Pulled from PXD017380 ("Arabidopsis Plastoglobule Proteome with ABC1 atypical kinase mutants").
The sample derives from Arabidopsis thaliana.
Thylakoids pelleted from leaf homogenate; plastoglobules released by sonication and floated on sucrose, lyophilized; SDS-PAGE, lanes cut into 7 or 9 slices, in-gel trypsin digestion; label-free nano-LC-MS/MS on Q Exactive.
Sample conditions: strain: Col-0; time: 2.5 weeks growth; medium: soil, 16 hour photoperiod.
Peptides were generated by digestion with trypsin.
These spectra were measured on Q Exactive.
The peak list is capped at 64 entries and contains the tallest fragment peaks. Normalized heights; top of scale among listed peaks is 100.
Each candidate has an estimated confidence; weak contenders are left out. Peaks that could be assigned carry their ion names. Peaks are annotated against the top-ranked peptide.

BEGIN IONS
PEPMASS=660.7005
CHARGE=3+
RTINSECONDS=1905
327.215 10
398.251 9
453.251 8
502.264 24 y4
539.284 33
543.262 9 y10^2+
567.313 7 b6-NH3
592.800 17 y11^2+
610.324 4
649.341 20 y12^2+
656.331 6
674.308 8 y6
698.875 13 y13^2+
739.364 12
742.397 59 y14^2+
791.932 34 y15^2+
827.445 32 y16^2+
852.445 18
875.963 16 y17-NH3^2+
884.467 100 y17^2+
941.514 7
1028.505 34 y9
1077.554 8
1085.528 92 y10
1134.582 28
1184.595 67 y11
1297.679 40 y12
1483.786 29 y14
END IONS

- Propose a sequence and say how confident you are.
  VINAVSVIVGPKEGDTPER (0.99)

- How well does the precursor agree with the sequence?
  A theoretical m/z of 660.6969 puts the error at +5.5 ppm.

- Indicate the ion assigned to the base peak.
  The peak at m/z 884.467 is assigned to y17^2+, which represents the last 17 residues (NAVSVIVGPKEGDTPER), charge 2+.

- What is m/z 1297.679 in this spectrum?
  Peak m/z 1297.679 -> y12: the last 12 residues (IVGPKEGDTPER), charge 1+.